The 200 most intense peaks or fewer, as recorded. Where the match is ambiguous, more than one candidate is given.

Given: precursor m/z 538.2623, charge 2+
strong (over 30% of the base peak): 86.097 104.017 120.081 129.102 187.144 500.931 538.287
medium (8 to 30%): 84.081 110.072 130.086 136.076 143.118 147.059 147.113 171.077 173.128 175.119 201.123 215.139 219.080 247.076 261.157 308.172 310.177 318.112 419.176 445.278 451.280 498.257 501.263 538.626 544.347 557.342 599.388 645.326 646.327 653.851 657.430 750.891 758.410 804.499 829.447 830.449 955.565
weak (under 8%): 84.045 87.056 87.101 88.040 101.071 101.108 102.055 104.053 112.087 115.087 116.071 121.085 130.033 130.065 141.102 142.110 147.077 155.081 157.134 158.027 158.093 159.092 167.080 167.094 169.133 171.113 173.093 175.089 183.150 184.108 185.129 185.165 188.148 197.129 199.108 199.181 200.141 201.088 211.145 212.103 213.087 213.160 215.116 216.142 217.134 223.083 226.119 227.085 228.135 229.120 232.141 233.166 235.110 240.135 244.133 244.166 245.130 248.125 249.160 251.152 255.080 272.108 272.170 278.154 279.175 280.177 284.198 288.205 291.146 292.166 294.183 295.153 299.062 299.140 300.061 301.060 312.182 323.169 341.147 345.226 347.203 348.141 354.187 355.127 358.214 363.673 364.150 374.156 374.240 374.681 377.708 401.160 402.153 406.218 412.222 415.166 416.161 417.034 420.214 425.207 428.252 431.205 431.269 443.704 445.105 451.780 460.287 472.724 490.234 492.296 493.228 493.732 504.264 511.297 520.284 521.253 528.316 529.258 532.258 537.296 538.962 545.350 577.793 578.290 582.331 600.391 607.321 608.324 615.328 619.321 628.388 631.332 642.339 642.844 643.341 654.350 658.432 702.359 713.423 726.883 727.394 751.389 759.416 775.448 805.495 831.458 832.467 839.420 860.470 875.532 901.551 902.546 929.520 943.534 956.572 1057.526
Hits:
- DMAIFWHR (secure, 99%)
Formula: C50H70N14O11S
Share of listed intensity explained: 24%
Bond coverage: 6 of 7
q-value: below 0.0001
Taxon: Homo sapiens
Observed mass: 1074.510 Da
Interpreted peaks:
86.097  Imm-L/I
87.101  Imm-L/I 13C
88.040  a1
104.053  Imm-M
110.072  Imm-H
112.087  Imm-R-NH3
120.081  Imm-F
121.085  Imm-F 13C
158.093  y1-NH3
159.092  Imm-W
175.119  y1
219.080  a2
247.076  b2
295.153  y2-NH3
312.182  y2
318.112  b3
323.169  y4 2+
498.257  y3
529.258  p-H2O 2+
645.326  y4
646.327  y4 13C
758.410  y5
759.416  y5 13C
829.447  y6
830.449  y6 13C
831.458  y6 13C2
832.467  y6 13C3

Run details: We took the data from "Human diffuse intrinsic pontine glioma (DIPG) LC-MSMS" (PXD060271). Organism: Homo sapiens. For digestion, trypsin was used. For these measurements the instrument was Q Exactive HF and fragmentation was done by HCD.